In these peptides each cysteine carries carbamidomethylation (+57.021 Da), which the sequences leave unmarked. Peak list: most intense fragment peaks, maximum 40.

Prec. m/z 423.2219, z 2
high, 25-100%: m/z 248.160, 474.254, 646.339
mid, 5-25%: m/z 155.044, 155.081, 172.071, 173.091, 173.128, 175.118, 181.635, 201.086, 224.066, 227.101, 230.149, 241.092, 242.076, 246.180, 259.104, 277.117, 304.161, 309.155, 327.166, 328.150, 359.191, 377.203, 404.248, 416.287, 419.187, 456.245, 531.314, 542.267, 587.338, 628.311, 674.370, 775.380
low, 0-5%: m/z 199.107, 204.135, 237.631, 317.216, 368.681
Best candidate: GNSLPETK (0.99)
Modifications: none
Elemental formula: C35H60N10O14
Precursor mass error: +0.2 ppm
Cleavages seen: 5 of 7
Protein: Vacuolar amino acid transporter 4 (AVT4, P50944)
Residues: 673-680
Order taken from the database: G1-N2, T7-K8
Peak annotations:
- y(4), 474.25
- y(2), 248.16
- y(6), 674.37
- b(3)-H2O, 241.09
- b(2), 172.07
- int(PET), 328.15
- int(PE), 227.10
- b(2)-NH3, 155.04
- y(5), 587.34
- b(3), 259.10
- y(3)-H2O, 359.19
- b(3)-NH3, 242.08
- y(4)-H2O, 456.25
- y(2)-H2O, 230.15
- y(3), 377.20
- int(PE-CO), 199.11
- y(4)²⁺, 237.63

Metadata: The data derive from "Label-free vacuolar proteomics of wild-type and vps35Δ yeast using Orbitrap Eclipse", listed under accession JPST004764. The sample comes from Saccharomyces cerevisiae. Sample conditions: strain: BY4741; material: isolated vacuoles; genotype: vps35 deletion; time: stationary phase. The peptides result from digestion with trypsin. Spectra from Orbitrap Eclipse, fragmentation method HCD.